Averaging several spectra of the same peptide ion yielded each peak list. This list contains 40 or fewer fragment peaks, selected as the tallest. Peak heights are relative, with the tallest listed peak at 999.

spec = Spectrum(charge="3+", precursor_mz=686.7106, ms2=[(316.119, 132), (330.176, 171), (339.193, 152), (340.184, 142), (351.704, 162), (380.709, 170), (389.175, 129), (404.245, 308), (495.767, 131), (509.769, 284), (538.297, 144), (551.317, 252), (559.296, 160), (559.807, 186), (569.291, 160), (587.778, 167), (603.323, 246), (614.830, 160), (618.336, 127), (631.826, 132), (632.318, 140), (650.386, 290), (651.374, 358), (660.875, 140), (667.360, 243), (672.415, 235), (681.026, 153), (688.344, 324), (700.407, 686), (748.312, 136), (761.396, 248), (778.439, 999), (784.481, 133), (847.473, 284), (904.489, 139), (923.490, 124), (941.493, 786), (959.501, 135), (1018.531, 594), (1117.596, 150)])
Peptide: RPLFSVFGNVYQVFASVK
Probability: 0.99
Monoisotopic mass: 2057.1098 Da
Explained intensity: 66%
Assigned peaks: 380.709 [y7-H2O^2+]; 404.245 [y4]; 509.769 [b9^2+]; 551.317 [y5]; 559.296 [b10^2+]; 559.807 [b10^2+ isotope]; 569.291 [y10-NH3^2+]; 631.826 [b11-H2O^2+]; 632.318 [b11-NH3^2+]; 650.386 [y6]; 672.415 [a6]; 681.026 [prec-NH3^3+]; 700.407 [b6]; 761.396 [y7-NH3]; 778.439 [y7]; 847.473 [b7]; 904.489 [b8]; 923.490 [y8-H2O]; 941.493 [y8]; 1018.531 [b9]; 1117.596 [b10]

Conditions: The sample under study is from Zea mays. Tandem mass spectra were obtained by CID.